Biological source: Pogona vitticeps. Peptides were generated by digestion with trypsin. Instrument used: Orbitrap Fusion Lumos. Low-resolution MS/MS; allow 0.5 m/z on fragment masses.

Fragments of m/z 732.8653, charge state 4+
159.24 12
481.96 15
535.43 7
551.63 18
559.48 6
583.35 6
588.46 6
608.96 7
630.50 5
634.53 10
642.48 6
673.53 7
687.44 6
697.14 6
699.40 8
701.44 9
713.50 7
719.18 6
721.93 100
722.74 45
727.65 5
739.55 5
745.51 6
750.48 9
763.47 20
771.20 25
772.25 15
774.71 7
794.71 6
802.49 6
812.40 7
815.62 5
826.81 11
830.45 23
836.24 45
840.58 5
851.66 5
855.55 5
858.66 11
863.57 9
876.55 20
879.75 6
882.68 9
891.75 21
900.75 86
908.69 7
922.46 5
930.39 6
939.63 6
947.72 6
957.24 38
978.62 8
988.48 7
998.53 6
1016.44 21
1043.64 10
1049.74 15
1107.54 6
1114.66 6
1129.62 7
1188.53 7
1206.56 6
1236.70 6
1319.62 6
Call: IC(cam)ALDGAEWLEEVPEDTAVERLKER [strong, 90%]
Modified residues: carbamidomethylation on C2
Chemical formula: C126H202N34O44S
Monoisotopic mass: 2927.4335 Da
Mass error: -0.5 ppm
Bond coverage: 8 of 24
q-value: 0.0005
Protein match: Ubiquitin-associated domain-containing protein 1 (UBAC1, A0ABM5F5L7)
Protein positions: 18-42
Precursor neutral mass: 2927.432 Da
Fragment matches: 701.44 [y5+]; 830.45 [y6+]; 608.96 [y10++]; 721.93 [y12++]; 481.96 [y12+++]; 771.20 [y13++]; 836.24 [y14++]; 900.75 [y15++]; 957.24 [y16++]; 1016.44 [b9+]; 1129.62 [b10+]; 998.53 [b9-H2O+]; 988.48 [a9+]; 551.63 [y9++ or y14-H2O+++]; 1049.74 [b19++ or y17++]; 159.24 [W immonium]